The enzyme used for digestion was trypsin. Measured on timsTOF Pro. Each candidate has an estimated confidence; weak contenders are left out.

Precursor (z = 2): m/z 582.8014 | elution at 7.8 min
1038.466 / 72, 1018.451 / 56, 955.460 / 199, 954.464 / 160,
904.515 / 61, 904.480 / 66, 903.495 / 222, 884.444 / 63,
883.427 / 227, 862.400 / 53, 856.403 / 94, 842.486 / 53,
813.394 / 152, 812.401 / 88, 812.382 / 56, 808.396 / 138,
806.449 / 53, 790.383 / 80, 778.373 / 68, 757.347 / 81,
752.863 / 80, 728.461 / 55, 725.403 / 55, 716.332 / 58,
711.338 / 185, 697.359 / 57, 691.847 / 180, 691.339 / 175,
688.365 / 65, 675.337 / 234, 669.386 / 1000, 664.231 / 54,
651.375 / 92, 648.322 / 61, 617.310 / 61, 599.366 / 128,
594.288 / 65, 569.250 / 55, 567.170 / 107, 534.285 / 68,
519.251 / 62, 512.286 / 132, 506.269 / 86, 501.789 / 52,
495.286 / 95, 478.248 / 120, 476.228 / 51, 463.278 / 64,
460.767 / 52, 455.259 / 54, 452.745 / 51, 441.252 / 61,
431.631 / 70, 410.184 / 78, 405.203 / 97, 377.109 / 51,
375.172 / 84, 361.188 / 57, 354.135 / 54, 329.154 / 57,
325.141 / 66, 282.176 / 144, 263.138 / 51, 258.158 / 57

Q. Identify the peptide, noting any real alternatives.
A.
1. PIAAHYGGPGPK (confidence 99%)

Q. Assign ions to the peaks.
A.
| m/z | ion |
|---|---|
| 675.34 | y_7 |
| 883.43 | y_9 |
| 954.46 | y_10 |
| 282.18 | b_3 |
| 512.29 | y_6 |
| 812.40 | y_8 |
| 534.29 | y_11++ |
| 455.26 | y_5 |

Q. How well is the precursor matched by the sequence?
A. A theoretical m/z of 582.8116 puts the error at -17.6 ppm.